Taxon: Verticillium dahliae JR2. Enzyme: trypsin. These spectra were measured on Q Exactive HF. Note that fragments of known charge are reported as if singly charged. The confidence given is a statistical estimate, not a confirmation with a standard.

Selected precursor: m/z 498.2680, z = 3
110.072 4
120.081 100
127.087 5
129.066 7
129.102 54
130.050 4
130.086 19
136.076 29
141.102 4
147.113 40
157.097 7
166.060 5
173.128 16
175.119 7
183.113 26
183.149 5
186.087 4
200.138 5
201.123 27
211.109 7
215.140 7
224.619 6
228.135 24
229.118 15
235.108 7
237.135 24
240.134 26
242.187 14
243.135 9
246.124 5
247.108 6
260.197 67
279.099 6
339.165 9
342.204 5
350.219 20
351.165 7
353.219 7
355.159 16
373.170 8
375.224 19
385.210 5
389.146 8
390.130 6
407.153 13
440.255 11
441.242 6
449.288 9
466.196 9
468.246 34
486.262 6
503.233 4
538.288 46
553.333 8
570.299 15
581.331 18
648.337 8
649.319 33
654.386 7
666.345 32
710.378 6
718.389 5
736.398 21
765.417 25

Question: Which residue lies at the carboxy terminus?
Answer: Lysine (K).

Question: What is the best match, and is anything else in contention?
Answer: EKDILEVQYDLK, near certain

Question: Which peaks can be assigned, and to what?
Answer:
129.102  y1-H2O
130.086  y1-NH3
136.076  imm. Y
147.113  y1
200.138  int. VQ-CO
201.123  int. DI-CO
215.140  int. LE-CO
228.135  int. VQ
229.118  int. DI
240.134  b2-H2O
242.187  y2-H2O
243.135  int. LE
260.197  y2
279.099  int. YD
342.204  int. DIL
355.159  b3-H2O
373.170  b3
375.224  y3
407.153  int. QYD
468.246  b4-H2O
538.288  y4
581.331  b5-H2O
648.337  y5-H2O
649.319  y5-NH3
666.345  y5
710.378  b6-H2O
765.417  y6

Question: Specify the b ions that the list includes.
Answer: b3.